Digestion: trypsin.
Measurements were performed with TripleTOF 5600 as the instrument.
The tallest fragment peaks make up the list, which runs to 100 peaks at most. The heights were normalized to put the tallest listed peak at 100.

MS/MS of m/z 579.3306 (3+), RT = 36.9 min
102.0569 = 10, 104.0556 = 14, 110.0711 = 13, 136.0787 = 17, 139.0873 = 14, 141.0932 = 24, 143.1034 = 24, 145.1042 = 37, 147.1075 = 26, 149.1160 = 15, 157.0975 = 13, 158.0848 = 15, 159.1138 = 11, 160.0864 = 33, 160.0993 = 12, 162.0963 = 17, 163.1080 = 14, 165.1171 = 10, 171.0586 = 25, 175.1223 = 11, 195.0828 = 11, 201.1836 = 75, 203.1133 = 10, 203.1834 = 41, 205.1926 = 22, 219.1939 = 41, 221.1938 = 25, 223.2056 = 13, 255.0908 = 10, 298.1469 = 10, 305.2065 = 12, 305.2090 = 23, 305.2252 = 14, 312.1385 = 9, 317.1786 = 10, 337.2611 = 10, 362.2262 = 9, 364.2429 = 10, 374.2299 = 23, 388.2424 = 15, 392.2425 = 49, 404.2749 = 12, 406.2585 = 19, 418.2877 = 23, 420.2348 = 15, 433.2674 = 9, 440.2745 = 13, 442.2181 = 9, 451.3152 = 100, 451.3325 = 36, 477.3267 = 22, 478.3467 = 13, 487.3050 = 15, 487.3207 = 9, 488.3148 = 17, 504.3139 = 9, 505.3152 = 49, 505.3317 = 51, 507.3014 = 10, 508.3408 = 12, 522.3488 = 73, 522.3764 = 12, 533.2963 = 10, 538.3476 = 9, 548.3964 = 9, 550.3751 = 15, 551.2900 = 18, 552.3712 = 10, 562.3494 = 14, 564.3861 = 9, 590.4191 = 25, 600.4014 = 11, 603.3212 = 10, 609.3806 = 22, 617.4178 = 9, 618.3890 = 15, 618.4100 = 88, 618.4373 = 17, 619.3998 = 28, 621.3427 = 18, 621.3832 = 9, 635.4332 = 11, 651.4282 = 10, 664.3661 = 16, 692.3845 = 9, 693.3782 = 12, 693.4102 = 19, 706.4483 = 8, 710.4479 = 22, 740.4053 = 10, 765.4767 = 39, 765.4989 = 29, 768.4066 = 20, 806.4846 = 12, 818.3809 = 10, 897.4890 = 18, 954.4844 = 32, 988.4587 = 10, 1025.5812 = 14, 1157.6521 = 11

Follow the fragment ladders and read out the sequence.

The uncharged mass of the precursor at m/z 579.3306 (3+) is 1734.970 Da.

y fragments, read from the C-terminus, starting with one water and one proton (19.018):
y1 451.3152: +432.2974 = K(+304.21)
y2 522.3488: +71.0336 = A
y3 635.4332: +113.0844 = L/I
Remaining mass between the last y ion and MH+: 1100.54 = a gap of unknown composition

Stepping through the b ions from the N-terminus, beginning from a proton (1.007):
b1 406.2585: +405.2512 = T with the terminal +304.21
b2 507.3014: +101.0429 = T
b3 621.3427: +114.0413 = N
b4 768.4066: +147.0639 = F
b? 954.4844: +186.0778 = a gap, perhaps W, or A + D, or E + G

From b 954.4844, y 635.4332 and the neutral mass: 147.07 = F

Result: (+304.21)-TTNF{186.0778}FLAK(+304.21), incomplete where a mass is shown. Read L as L or I.

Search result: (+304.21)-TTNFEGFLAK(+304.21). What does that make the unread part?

EG accounts for the 186.0778 gap (calc. 186.064).
Calculated mass 1734.977 Da; observed 1734.970 Da.

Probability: 99%
Fragment annotation: 305.2090 = tag ion, 406.2585 = b1, 451.3152 = y1, 505.3317 = y2-NH3, 507.3014 = b2, 522.3488 = y2, 617.4178 = y3-H2O, 618.4100 = y3-NH3, 621.3427 = b3, 635.4332 = y3, 765.4767 = y4-NH3, 768.4066 = b4, 954.4844 = b6